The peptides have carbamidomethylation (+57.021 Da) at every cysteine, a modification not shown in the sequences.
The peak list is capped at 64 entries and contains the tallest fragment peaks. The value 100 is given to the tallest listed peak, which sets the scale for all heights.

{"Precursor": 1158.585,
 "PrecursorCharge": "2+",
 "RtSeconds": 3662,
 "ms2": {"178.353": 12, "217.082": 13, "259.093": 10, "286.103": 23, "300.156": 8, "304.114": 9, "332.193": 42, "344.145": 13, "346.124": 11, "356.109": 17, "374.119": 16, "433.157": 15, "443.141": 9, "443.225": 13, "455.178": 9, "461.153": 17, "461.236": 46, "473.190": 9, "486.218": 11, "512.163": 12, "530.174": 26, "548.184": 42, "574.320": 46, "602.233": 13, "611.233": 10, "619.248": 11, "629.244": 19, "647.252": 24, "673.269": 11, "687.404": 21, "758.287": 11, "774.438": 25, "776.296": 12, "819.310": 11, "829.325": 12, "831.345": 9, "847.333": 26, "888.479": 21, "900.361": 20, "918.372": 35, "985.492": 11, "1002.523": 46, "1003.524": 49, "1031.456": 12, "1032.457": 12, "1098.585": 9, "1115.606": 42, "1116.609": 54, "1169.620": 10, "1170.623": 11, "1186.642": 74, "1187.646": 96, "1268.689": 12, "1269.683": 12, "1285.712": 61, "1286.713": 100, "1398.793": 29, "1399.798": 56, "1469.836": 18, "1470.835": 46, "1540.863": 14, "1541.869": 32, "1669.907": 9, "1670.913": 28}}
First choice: SSEEDVEAAIVALNNSLLEGQK [very strong, 99%]
PTMs: none
Backbone bonds with an ion: 17 of 21
Cleavage: one end was not made by the enzyme
What each peak is:
1187.646,y11 iso1
1186.642,y11
1285.712,y12
1116.609,y10 iso1
1003.524,y9 iso1
574.320,y5
461.236,y4
1002.523,y9
332.193,y3
548.184,b5
1115.606,y10
918.372,b9
1398.793,y13
530.174,b5-H2O
847.333,b8
774.438,y7
647.252,b6
286.103,b3-H2O
888.479,y8
687.404,y6
900.361,b9-H2O
629.244,b6-H2O
1469.836,y14
461.153,internal-SEED
356.109,internal-EED-H2O
374.119,internal-EED
433.157,b4
1540.863,y15
217.082,internal-SE
344.145,internal-EDV
443.225,y4-H2O
776.296,b7
1032.457,b10 iso1
829.325,b8-H2O
1269.683,y12-NH3 iso1
1031.456,b10
1268.689,y12-NH3
346.124,internal-SEE
985.492,y9-NH3
1170.623,y11-NH3 iso1
758.287,b7-H2O
1169.620,y11-NH3
259.093,internal-EE
1669.907,y16
304.114,b3
1098.585,y10-NH3
473.190,internal-EEDV
300.156,internal-VEA

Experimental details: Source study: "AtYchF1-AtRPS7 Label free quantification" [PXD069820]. Organism(s): Arabidopsis thaliana. Sample conditions: material: whole seedlings; time: 11 days old. Digest: trypsin. Instrument: Orbitrap Fusion Lumos, HCD.